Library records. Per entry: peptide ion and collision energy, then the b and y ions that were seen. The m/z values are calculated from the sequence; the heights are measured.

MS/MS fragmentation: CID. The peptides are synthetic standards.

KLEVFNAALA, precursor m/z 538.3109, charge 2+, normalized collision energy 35
Ion at 203.1390, int. 10 (y2); Ion at 242.1863, int. 1 (b2); Ion at 274.1761, int. 4 (y3); Ion at 345.2133, int. 4 (y4)
Ion at 371.2289, int. 5 (b3); Ion at 401.7265, int. 5 (b7++); Ion at 437.2451, int. 40 (b8++); Ion at 459.2562, int. 3 (y5)
Ion at 470.2973, int. 16 (b4); Ion at 493.7871, int. 100 (b9++); Ion at 606.3246, int. 10 (y6); Ion at 617.3657, int. 6 (b5)
Ion at 705.3930, int. 5 (y7); Ion at 731.4086, int. 7 (b6); Ion at 802.4457, int. 15 (b7); Ion at 834.4356, int. 2 (y8)
Ion at 873.4828, int. 63 (b8); Ion at 986.5670, int. 3 (b9)

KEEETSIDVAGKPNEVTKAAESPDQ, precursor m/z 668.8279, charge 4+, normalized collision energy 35
Ion at 262.1034, int. 2 (y2); Ion at 359.1561, int. 10 (y3); Ion at 446.1881, int. 15 (y4); Ion at 466.7140, int. 2 (b8++)
Ion at 516.2300, int. 5 (b4); Ion at 523.2617, int. 1 (y10++); Ion at 543.2652, int. 2 (b15+++); Ion at 551.7668, int. 5 (b10++)
Ion at 575.2308, int. 2 (y5); Ion at 576.2880, int. 1 (b16+++); Ion at 580.2775, int. 2 (b11++); Ion at 609.9705, int. 1 (b17+++)
Ion at 619.3059, int. 1 (y18+++); Ion at 644.3250, int. 7 (b12++); Ion at 646.2679, int. 5 (y6); Ion at 652.6689, int. 5 (b18+++)
Ion at 657.0006, int. 4 (y19+++); Ion at 700.0269, int. 9 (b20+++); Ion at 704.3098, int. 1 (b6); Ion at 743.0411, int. 58 (b21+++)
Ion at 749.8728, int. 2 (b14++); Ion at 762.7081, int. 2 (y22+++); Ion at 772.0518, int. 56 (b22+++); Ion at 785.8890, int. 2 (y15++)
Ion at 804.4027, int. 10 (b23+++); Ion at 805.7222, int. 2 (y23+++); Ion at 814.3941, int. 6 (b15++); Ion at 817.3938, int. 4 (b7)
Ion at 821.4076, int. 4 (y16++); Ion at 842.7451, int. 100 (b24+++); Ion at 845.4000, int. 1 (y8); Ion at 848.7365, int. 4 (y24+++)
Ion at 863.9283, int. 7 (b16++); Ion at 870.9418, int. 1 (y17++); Ion at 914.4521, int. 8 (b17++); Ion at 928.4553, int. 4 (y18++)
Ion at 932.4207, int. 3 (b8); Ion at 946.4476, int. 1 (y9); Ion at 1031.4891, int. 1 (b9); Ion at 1045.5160, int. 2 (y10)

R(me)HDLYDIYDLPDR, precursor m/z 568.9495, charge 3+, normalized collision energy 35
Ion at 175.1190, int. 3 (y1); Ion at 194.1030, int. 1 (y3++); Ion at 250.6450, int. 3 (y4++); Ion at 268.6506, int. 3 (b4++)
Ion at 290.1459, int. 2 (y2); Ion at 308.1830, int. 2 (b2); Ion at 350.1823, int. 3 (b5++); Ion at 387.1987, int. 62 (y3)
Ion at 389.6901, int. 26 (y6++); Ion at 407.6957, int. 78 (b6++); Ion at 423.2099, int. 6 (b3); Ion at 446.2322, int. 9 (y7++)
Ion at 464.2378, int. 100 (b7++); Ion at 500.2827, int. 31 (y4); Ion at 503.7456, int. 7 (y8++); Ion at 536.2939, int. 18 (b4)
Ion at 545.7695, int. 91 (b8++); Ion at 585.2773, int. 4 (y9++); Ion at 603.2829, int. 88 (b9++); Ion at 615.3097, int. 77 (y5)
Ion at 641.8193, int. 2 (y10++); Ion at 659.8250, int. 38 (b10++); Ion at 699.3573, int. 8 (b5); Ion at 708.3513, int. 2 (b11++)
Ion at 765.8648, int. 2 (b12++); Ion at 778.3730, int. 80 (y6); Ion at 814.3842, int. 30 (b6); Ion at 891.4570, int. 6 (y7)
Ion at 927.4683, int. 27 (b7); Ion at 1006.4840, int. 5 (y8); Ion at 1205.5586, int. 1 (b9)

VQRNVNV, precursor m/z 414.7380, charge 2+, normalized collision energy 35
Ion at 228.1343, int. 11 (b2); Ion at 232.1292, int. 29 (y2); Ion at 331.1976, int. 2 (y3); Ion at 356.1985, int. 100 (b6++)
Ion at 365.2037, int. 14 (y6++); Ion at 384.2354, int. 9 (b3); Ion at 445.2405, int. 3 (y4); Ion at 498.2783, int. 8 (b4)
Ion at 597.3467, int. 53 (b5); Ion at 601.3416, int. 32 (y5); Ion at 711.3896, int. 15 (b6); Ion at 729.4002, int. 8 (y6)

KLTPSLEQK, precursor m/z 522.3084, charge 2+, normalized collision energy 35
Ion at 242.1863, int. 16 (b2); Ion at 259.1526, int. 1 (y4++); Ion at 264.1630, int. 1 (b5++); Ion at 275.1714, int. 16 (y2)
Ion at 343.2340, int. 19 (b3); Ion at 351.1951, int. 3 (y6++); Ion at 401.7189, int. 3 (y7++); Ion at 404.2140, int. 5 (y3)
Ion at 440.2867, int. 3 (b4); Ion at 449.2556, int. 5 (b8++); Ion at 458.2609, int. 4 (y8++); Ion at 604.3301, int. 5 (y5)
Ion at 640.4028, int. 7 (b6); Ion at 701.3828, int. 100 (y6); Ion at 769.4454, int. 29 (b7); Ion at 802.4305, int. 77 (y7)
Ion at 897.5040, int. 16 (b8); Ion at 915.5146, int. 51 (y8)

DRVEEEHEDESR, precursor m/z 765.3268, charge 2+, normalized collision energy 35
Ion at 262.1510, int. 12 (y2); Ion at 272.1353, int. 3 (b2); Ion at 391.1936, int. 28 (y3); Ion at 500.2463, int. 9 (b4)
Ion at 506.2205, int. 8 (y4); Ion at 515.7072, int. 1 (y8++); Ion at 570.2336, int. 6 (b9++); Ion at 629.2889, int. 10 (b5)
Ion at 635.2631, int. 7 (y5); Ion at 678.2709, int. 3 (b11++); Ion at 707.8133, int. 100 (y11++); Ion at 758.3315, int. 9 (b6)
Ion at 772.3220, int. 8 (y6); Ion at 895.3904, int. 4 (b7); Ion at 901.3646, int. 13 (y7); Ion at 1024.4330, int. 16 (b8)
Ion at 1030.4072, int. 10 (y8); Ion at 1139.4600, int. 40 (b9); Ion at 1159.4498, int. 1 (y9); Ion at 1258.5182, int. 7 (y10)
Ion at 1268.5026, int. 19 (b10); Ion at 1355.5345, int. 4 (b11)

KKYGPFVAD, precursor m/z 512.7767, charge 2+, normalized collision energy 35
Ion at 205.0819, int. 30 (y2); Ion at 239.1446, int. 1 (b4++); Ion at 257.1972, int. 6 (b2); Ion at 304.1503, int. 5 (y3)
Ion at 361.2052, int. 2 (b6++); Ion at 410.7394, int. 54 (b7++); Ion at 420.2605, int. 12 (b3); Ion at 446.2580, int. 100 (b8++)
Ion at 448.7292, int. 2 (y8++); Ion at 451.2187, int. 2 (y4); Ion at 477.2820, int. 9 (b4); Ion at 548.2715, int. 10 (y5)
Ion at 574.3348, int. 4 (b5); Ion at 605.2930, int. 10 (y6); Ion at 721.4032, int. 22 (b6); Ion at 768.3563, int. 27 (y7)
Ion at 820.4716, int. 63 (b7); Ion at 891.5087, int. 6 (b8); Ion at 896.4512, int. 28 (y8)

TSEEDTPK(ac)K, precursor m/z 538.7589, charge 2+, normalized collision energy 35
Ion at 189.0870, int. 23 (b2); Ion at 258.1630, int. 3 (y4++); Ion at 317.2183, int. 9 (y2); Ion at 318.1296, int. 13 (b3)
Ion at 380.1978, int. 2 (y6++); Ion at 414.2711, int. 100 (y3); Ion at 444.7191, int. 31 (y7++); Ion at 447.1722, int. 23 (b4)
Ion at 465.7062, int. 4 (b8++); Ion at 488.2351, int. 21 (y8++); Ion at 515.3188, int. 53 (y4); Ion at 562.1991, int. 26 (b5)
Ion at 630.3457, int. 58 (y5); Ion at 663.2468, int. 34 (b6); Ion at 759.3883, int. 68 (y6); Ion at 760.2996, int. 26 (b7)
Ion at 888.4309, int. 91 (y7); Ion at 930.4051, int. 33 (b8); Ion at 975.4630, int. 4 (y8)

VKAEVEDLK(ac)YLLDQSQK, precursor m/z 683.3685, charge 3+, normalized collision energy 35
Ion at 275.1714, int. 3 (y2); Ion at 299.2078, int. 2 (b3); Ion at 328.6843, int. 1 (b6++); Ion at 359.6901, int. 1 (y6++)
Ion at 362.2034, int. 20 (y3); Ion at 416.2322, int. 7 (y7++); Ion at 428.2504, int. 7 (b4); Ion at 442.7398, int. 2 (b8++)
Ion at 490.2620, int. 15 (y4); Ion at 497.7638, int. 18 (y8++); Ion at 527.3188, int. 26 (b5); Ion at 582.8166, int. 12 (y9++)
Ion at 605.2889, int. 70 (y5); Ion at 609.3243, int. 20 (b10++); Ion at 639.3586, int. 5 (y10++); Ion at 656.3614, int. 10 (b6)
Ion at 665.8663, int. 100 (b11++); Ion at 696.8721, int. 1 (y11++); Ion at 718.3730, int. 58 (y6); Ion at 722.4083, int. 26 (b12++)
Ion at 761.3934, int. 4 (y12++); Ion at 771.3883, int. 6 (b7); Ion at 779.9218, int. 27 (b13++); Ion at 810.9276, int. 4 (y13++)
Ion at 831.4570, int. 25 (y7); Ion at 843.9510, int. 44 (b14++); Ion at 875.4489, int. 3 (y14++); Ion at 884.4724, int. 10 (b8)
Ion at 887.4671, int. 22 (b15++); Ion at 910.9675, int. 4 (y15++); Ion at 951.4964, int. 57 (b16++); Ion at 975.0150, int. 1 (y16++)
Ion at 994.5204, int. 34 (y8); Ion at 1054.5779, int. 18 (b9); Ion at 1164.6259, int. 3 (y9); Ion at 1217.6412, int. 9 (b10)
Ion at 1330.7253, int. 3 (b11)

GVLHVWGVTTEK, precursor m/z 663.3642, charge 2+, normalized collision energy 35
Ion at 270.1812, int. 2 (b3); Ion at 276.1554, int. 3 (y2); Ion at 377.2031, int. 5 (y3); Ion at 407.2401, int. 16 (b4)
Ion at 410.7136, int. 1 (y7++); Ion at 424.7425, int. 2 (b8++); Ion at 460.2478, int. 3 (y8++); Ion at 475.2664, int. 3 (b9++)
Ion at 478.2508, int. 24 (y4); Ion at 506.3085, int. 41 (b5); Ion at 525.7902, int. 3 (b10++); Ion at 528.7773, int. 59 (y9++)
Ion at 577.3192, int. 5 (y5); Ion at 585.3193, int. 39 (y10++); Ion at 590.3115, int. 9 (b11++); Ion at 634.3406, int. 27 (y6)
Ion at 692.3879, int. 14 (b6); Ion at 749.4093, int. 5 (b7); Ion at 820.4199, int. 100 (y7); Ion at 848.4777, int. 15 (b8)
Ion at 919.4883, int. 55 (y8); Ion at 949.5254, int. 6 (b9); Ion at 1050.5731, int. 2 (b10); Ion at 1056.5472, int. 16 (y9)
Ion at 1169.6313, int. 3 (y10); Ion at 1179.6157, int. 6 (b11)

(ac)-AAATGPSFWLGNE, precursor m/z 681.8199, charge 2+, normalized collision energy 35
Ion at 185.0921, int. 1 (b2); Ion at 256.1292, int. 31 (b3); Ion at 262.1034, int. 8 (y2); Ion at 319.1248, int. 24 (y3)
Ion at 357.1768, int. 34 (b4); Ion at 414.1983, int. 16 (b5); Ion at 432.2089, int. 33 (y4); Ion at 511.2511, int. 7 (b6)
Ion at 598.2831, int. 12 (b7); Ion at 618.2882, int. 40 (y5); Ion at 745.3515, int. 9 (b8); Ion at 765.3566, int. 16 (y6)
Ion at 852.3887, int. 2 (y7); Ion at 931.4308, int. 38 (b9); Ion at 949.4414, int. 100 (y8); Ion at 1006.4629, int. 84 (y9)
Ion at 1044.5149, int. 34 (b10); Ion at 1101.5364, int. 9 (b11); Ion at 1107.5105, int. 35 (y10); Ion at 1178.5476, int. 6 (y11)
Ion at 1215.5793, int. 7 (b12); Ion at 1249.5848, int. 2 (y12)

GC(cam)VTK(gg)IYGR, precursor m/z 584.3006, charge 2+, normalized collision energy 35
Ion at 175.1190, int. 6 (y1); Ion at 218.0594, int. 23 (b2); Ion at 232.1404, int. 39 (y2); Ion at 317.1278, int. 17 (b3)
Ion at 375.7165, int. 3 (y5++); Ion at 395.2037, int. 94 (y3); Ion at 418.1755, int. 17 (b4); Ion at 426.2403, int. 13 (y6++)
Ion at 468.7340, int. 2 (b7++); Ion at 475.7745, int. 39 (y7++); Ion at 497.2448, int. 4 (b8++); Ion at 508.2878, int. 73 (y4)
Ion at 555.7899, int. 30 (y8++); Ion at 660.3134, int. 34 (b5); Ion at 750.4257, int. 44 (y5); Ion at 773.3975, int. 53 (b6)
Ion at 851.4734, int. 100 (y6); Ion at 936.4608, int. 49 (b7); Ion at 950.5418, int. 37 (y7); Ion at 993.4822, int. 13 (b8)